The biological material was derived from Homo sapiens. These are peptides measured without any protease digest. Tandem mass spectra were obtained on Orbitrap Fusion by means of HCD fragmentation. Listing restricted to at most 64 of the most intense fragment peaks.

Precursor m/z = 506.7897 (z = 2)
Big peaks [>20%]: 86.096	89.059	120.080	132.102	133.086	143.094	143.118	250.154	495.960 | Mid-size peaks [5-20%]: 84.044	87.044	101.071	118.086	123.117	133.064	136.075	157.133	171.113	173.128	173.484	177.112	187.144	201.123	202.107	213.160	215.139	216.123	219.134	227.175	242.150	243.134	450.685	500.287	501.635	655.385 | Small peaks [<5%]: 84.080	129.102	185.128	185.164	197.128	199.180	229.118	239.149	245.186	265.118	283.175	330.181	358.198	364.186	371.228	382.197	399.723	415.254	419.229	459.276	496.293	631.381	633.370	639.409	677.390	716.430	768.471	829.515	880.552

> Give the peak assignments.
ion	m/z
y1	118.086
y2	219.134
y3	382.197
b2	171.113
b4	419.229
b6	631.381
y2-18	201.123
y3-18	364.186
y6-18	677.390
b5-18	500.287
a2	143.118
imm(L/I)	86.096
imm(F)	120.080
imm(Y)	136.075

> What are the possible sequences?
GLFTVLYTV
Match confidence: near certain